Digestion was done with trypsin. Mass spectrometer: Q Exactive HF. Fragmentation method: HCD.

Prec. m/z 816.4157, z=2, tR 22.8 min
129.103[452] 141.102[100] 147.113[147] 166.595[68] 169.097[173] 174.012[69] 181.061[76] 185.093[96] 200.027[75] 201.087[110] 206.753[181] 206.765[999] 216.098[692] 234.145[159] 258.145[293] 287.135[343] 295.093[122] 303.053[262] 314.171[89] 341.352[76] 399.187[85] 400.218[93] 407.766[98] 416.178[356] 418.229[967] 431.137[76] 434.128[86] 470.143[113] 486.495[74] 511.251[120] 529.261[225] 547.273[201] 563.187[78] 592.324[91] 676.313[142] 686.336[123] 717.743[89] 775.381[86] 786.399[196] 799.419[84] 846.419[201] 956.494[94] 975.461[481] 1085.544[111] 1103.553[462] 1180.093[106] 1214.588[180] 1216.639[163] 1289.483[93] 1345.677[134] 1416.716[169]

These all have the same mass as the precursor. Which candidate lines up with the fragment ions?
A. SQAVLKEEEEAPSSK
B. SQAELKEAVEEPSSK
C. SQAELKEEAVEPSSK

Choose B, SQAELKEAVEEPSSK.

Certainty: 99%
Ion assignments:
  129.103 y1-H2O
  147.113 y1
  185.093 int(PS)
  201.087 int(AE)
  216.098 b2
  234.145 y2
  258.145 int(KE)
  287.135 b3
  314.171 int(AEL)
  400.218 y4-H2O
  416.178 b4
  418.229 y4
  511.251 b5-H2O
  529.261 b5
  547.273 y5
  676.313 y6
  775.381 y7
  786.399 b7
  846.419 y8
  956.494 b9
  975.461 y9
  1085.544 b10
  1103.553 y10
  1214.588 b11
  1216.639 y11
  1345.677 y12
  1416.716 y13